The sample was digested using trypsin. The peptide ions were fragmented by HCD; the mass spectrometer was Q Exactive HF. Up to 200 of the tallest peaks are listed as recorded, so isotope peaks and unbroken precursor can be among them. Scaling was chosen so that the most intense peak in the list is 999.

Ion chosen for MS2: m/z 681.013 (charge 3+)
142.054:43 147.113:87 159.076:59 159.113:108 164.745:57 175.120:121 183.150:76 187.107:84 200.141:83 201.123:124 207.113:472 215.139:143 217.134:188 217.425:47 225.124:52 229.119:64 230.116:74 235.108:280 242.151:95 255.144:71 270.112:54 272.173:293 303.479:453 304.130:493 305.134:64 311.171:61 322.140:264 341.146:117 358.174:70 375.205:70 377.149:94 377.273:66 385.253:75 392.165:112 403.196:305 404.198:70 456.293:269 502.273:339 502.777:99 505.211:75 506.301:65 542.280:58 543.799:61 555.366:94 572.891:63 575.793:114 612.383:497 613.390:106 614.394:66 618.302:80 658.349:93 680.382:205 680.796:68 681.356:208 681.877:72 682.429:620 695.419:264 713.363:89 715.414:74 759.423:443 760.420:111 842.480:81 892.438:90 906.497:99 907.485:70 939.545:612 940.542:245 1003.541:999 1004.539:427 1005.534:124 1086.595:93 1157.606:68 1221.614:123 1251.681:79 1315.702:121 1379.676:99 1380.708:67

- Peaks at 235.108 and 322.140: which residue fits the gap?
  A difference of 87.032 is observed; it matches serine (S), residue mass 87.032.

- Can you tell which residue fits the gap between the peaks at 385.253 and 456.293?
  A residue mass of 71.037, that of alanine (A), matches the observed gap of 71.040.

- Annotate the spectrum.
  1003.541: y9
939.545: y9-CH4SO
612.383: y6
304.130: b3-H2O
207.113: a2
759.423: y7
1004.539: y9+i
502.273: y9(2+)
403.196: b4-H2O
272.173: y2
235.108: b2
456.293: y4
695.419: y7-CH4SO
322.140: b3
940.542: y9-CH4SO+i
1005.534: y9+2i
1221.614: y11
175.120: y1
575.793: y10(2+)
392.165: int. M(+15.99)PF
760.420: y7+i
159.113: int. SV-CO
613.390: y6+i
1379.676: y13
502.777: y9(2+)+i
906.497: y8
242.151: int. LQ
377.149: int. SAAM(+15.99)
555.366: y5
187.107: int. SV
385.253: y3
230.116: int. SAA
255.144: y2-NH3
358.174: int. QSAA
404.198: b4-H2O+i
614.394: y6+2i
305.134: b3-H2O+i
159.076: int. SA

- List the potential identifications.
    SFSVLQSAAM(+15.99)PFM(+15.99)GVALPR: 0.99

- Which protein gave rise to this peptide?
  Exportin-2 (Cse1, Q9XZU1), residues 582 to 600.